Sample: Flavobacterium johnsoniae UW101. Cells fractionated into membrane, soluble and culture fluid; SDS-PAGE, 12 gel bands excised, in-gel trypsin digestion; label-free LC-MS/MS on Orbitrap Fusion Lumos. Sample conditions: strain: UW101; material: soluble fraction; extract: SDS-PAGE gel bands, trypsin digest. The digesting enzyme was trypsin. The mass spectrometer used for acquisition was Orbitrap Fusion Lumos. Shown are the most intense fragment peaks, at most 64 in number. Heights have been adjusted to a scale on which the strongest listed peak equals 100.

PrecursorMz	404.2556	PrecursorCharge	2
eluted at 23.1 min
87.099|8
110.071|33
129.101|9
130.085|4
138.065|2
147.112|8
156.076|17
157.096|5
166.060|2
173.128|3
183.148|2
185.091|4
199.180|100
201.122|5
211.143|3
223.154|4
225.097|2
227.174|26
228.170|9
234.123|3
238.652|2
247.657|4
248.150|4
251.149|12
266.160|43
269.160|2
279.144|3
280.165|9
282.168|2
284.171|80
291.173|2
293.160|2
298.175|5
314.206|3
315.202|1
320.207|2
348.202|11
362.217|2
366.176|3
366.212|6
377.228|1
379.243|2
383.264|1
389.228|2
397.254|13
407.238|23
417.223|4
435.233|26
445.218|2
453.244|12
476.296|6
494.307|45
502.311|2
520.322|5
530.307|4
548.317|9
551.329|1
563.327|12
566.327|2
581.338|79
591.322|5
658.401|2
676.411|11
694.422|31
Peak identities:
a2: 199.18
y2: 284.17
y5: 581.34
y4: 494.31
y2-H2O: 266.16
H immonium: 110.07
y6: 694.42
internal-SPLH: 435.23
b2: 227.17
y3: 397.25
y5-H2O: 563.33
internal-LH: 251.15
internal-PLH: 348.20
y6-H2O: 676.41
y1-H2O: 129.10
internal-LSP-H2O: 280.17
y1: 147.11
y4-H2O: 476.30
internal-SP-CO: 157.10
internal-LS: 201.12
internal-LSP: 298.18
internal-SP: 185.09
y1-NH3: 130.09
y4++: 247.66
internal-LH-CO: 223.15
b3: 314.21
internal-PL: 211.14
internal-LS-CO: 173.13
internal-PL-CO: 183.15
y3-H2O: 379.24
y5-H2O++: 282.17
y5++: 291.17
Best candidate: ILSPLHK - high
Modifications: none
Chemical formula: C38H66N10O9
Calculated mass: 806.5014 Da
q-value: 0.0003
Taxon: Flavobacterium johnsoniae
Neutral mass: 806.497 Da
Order taken from the database: none